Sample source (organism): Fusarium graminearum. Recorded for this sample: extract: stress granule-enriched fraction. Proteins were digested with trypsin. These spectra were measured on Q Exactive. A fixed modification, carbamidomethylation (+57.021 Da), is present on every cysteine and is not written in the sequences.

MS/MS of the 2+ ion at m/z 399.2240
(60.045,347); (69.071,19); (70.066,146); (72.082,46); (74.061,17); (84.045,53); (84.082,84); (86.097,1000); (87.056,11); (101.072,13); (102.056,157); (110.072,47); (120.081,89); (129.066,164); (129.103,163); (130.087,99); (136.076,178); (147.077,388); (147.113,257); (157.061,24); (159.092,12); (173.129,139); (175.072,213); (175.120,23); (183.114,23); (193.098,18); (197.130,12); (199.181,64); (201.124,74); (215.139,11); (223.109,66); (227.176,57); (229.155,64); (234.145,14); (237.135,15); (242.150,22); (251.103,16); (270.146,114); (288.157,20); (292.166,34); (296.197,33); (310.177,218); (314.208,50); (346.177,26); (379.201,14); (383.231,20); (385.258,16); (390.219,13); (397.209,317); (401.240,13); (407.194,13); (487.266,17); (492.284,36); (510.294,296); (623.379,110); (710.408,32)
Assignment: SSILSYK
ID confidence: 99%
Other contenders: none close
Mass error: +0.5 ppm
Intensity explained: 81%
Protein: Methyltransferase (FUG_LOCUS220780, A0A4U9EWZ7)
Taxon: Gibberella zeae
Measured neutral mass: 796.433 Da
Matched peaks:
mz,ion
60.045,a1
84.082,imm K-17
86.097,imm L/I
129.103,y1-18
130.087,y1-17
136.076,imm Y
147.077,a2
147.113,y1
157.061,b2-18
173.129,int(SI-28)
175.072,b2
183.114,int(SI-18)
199.181,int(IL-28)
201.124,int(SI)
223.109,int(SY-28)
227.176,int(IL)
251.103,int(SY)
270.146,b3-18
288.157,b3
292.166,y2-18
296.197,int(SIL-18)
310.177,y2
314.208,int(SIL)
379.201,y3-18
383.231,b4-18
390.219,parent-18^2+
397.209,y3
401.240,b4
492.284,y4-18
510.294,y4
623.379,y5
710.408,y6